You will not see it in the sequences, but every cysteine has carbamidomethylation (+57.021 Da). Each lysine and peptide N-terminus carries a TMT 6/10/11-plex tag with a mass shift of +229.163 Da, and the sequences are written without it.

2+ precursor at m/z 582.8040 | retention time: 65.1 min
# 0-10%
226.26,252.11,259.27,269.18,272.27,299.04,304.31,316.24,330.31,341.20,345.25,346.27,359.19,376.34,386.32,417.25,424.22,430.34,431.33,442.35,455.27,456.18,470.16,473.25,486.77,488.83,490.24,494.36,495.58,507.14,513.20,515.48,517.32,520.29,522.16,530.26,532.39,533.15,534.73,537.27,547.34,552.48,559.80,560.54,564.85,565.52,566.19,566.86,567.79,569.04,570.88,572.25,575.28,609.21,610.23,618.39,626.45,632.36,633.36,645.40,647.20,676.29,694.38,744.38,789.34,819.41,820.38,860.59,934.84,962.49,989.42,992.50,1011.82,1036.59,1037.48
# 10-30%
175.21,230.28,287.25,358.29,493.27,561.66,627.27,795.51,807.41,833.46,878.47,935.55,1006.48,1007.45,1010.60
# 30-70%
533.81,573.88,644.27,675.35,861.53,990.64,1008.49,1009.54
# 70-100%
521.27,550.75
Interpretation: GAYPGWER (confidence 99%)
Theoretical neutral mass: 1163.5926 Da; Precursor mass error: +0.7 ppm; Explained intensity: 45%; Cleavages seen: 7 of 7; Taxon: Paratrimastix pyriformis; Neutral mass: 1163.593 Da; Stretches of unproven order: none
Peak labels:
y1 175.21
y2 304.31
y3 490.24
y4 547.34
y5 644.27
y6 807.41
y7 878.47
b1 287.25
b2 358.29
b3 521.27
b4 618.39
b5 675.35
b6 861.53
b7 990.64
y3-NH3 473.25
y5-NH3 627.27
y6-H2O 789.34
a1 259.27
a2 330.31
a3 493.27
a6 833.46
precursor-H2O++ 573.88
b2 M+1 359.19
b3 M+1 522.16
y5 M+1 645.40
b5 M+1 676.29

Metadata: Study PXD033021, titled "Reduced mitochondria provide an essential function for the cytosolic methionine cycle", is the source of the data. The analysed material came from Paratrimastix pyriformis. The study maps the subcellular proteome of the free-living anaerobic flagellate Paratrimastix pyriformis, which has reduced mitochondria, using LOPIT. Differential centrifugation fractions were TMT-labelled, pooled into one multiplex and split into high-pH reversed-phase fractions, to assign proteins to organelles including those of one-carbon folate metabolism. Digestion enzyme: trypsin. Acquired on Orbitrap Fusion with CID. Fragment tolerance: 0.5 m/z.